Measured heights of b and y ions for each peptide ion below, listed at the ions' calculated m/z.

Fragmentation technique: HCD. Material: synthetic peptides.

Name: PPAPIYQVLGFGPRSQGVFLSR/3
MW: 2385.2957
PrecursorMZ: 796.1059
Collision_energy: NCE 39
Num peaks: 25
175.119 898 y1
195.113 778 b2
262.151 116 y2
266.150 763 b3
363.203 120 b4
375.235 56 y3
476.287 321 b5
522.303 132 y4
602.333 150 y11^2+
639.350 317 b6
675.867 81 y12^2+
704.378 367 y13^2+
760.920 371 y14^2+
767.409 106 b7
806.452 90 y7
810.454 273 y15^2+
866.477 225 b8
874.484 512 y16^2+
883.473 122 b17^2+
956.015 999 y17^2+
1012.557 319 y18^2+
1061.084 806 y19^2+
1096.602 385 y20^2+
1145.129 350 y21^2+
1146.638 169 y10

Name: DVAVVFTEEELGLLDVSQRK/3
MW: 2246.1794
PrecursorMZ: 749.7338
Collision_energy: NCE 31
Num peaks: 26
147.113 83 y1
215.103 669 b2
286.140 999 b3
303.214 29 y2
385.208 397 b4
508.298 40 y9^2+
518.305 181 y4
617.373 195 y5
693.883 53 y12^2+
732.393 235 b7
732.400 235 y6
758.404 125 y13^2+
808.928 345 y14^2+
845.484 226 y7
882.462 562 y15^2+
931.997 629 y16^2+
958.568 102 y8
981.531 199 y17^2+
1015.589 479 y9
1017.049 280 y18^2+
1128.674 185 y10
1257.716 100 y11
1386.759 82 y12
1515.794 40 b14
1515.801 40 y13
1616.849 40 y14

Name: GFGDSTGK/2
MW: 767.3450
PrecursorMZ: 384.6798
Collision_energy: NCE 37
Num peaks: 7
147.113 438 y1
204.134 999 y2
205.097 204 b2
305.182 533 y3
392.214 563 y4
507.241 129 y5
564.262 845 y6

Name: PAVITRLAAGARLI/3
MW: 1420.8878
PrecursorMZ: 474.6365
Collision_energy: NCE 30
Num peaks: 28
132.102 7 y1
169.097 300 b2
245.186 8 y2
268.166 77 b3
300.695 3 y6^2+
319.703 23 b6^2+
376.245 11 b7^2+
381.250 6 b4
401.287 3 y3
411.763 13 b8^2+
447.282 7 b9^2+
470.806 16 y9^2+
472.324 5 y4
475.793 3 b10^2+
482.297 1 b5
511.311 1 b11^2+
521.330 167 y10^2+
529.346 32 y5
577.872 452 y11^2+
600.383 42 y6
627.406 996 y12^2+
638.398 3 b6
645.904 1 b13^2+
662.925 999 y13^2+
671.420 27 y7
751.482 1 b7
784.504 16 y8
822.520 3 b8